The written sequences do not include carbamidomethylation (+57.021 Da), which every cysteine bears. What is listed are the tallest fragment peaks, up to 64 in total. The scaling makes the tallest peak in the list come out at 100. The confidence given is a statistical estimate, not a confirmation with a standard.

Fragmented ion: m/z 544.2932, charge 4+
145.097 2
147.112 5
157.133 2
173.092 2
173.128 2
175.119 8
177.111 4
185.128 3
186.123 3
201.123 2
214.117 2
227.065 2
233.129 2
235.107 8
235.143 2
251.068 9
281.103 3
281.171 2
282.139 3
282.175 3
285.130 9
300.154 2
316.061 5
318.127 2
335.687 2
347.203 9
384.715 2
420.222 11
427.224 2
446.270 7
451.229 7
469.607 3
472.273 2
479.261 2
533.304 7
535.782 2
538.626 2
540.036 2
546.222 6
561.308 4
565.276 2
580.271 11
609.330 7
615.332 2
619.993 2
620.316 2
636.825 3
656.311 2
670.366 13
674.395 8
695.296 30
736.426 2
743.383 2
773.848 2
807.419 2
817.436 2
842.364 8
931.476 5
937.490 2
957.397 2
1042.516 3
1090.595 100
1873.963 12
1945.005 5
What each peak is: y1 +K (147.112), y3 +SW (420.222), y4 +I (533.304), y5 +H (670.366), y5²⁺ (335.687), y6 +F (817.436), y7 +N (931.476), y10²⁺ +NVQ (636.825), y12²⁺ +NV (743.383), y13²⁺ +K (807.419), y13³⁺ (538.626), y15 +PY (1873.963), y15²⁺ (937.490), y16 +A (1945.005), b5 (561.308), y8-NH3 (1042.516), precursor-NH3⁴⁺ (540.036)
Potential peptides:
* KTAPYKNVNVQNFHISWK (0.99)
Elemental formula: C101H152N28O26
Mass error: +0.2 ppm
Intensity explained: 21%
Order not fixed by the main ion series: K1-T2, P4-Y5, N7-V8, N9-Q11, S16-W17

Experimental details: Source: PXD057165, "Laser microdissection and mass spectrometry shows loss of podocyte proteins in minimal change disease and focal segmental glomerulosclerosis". The biological source of the sample is Homo sapiens. Recorded for this sample: material: kidney glomeruli (laser-microdissected, FFPE biopsy); clinical group: membranous nephropathy. The protein sample was treated with trypsin for digestion. The experiment used Q Exactive as its mass spectrometer.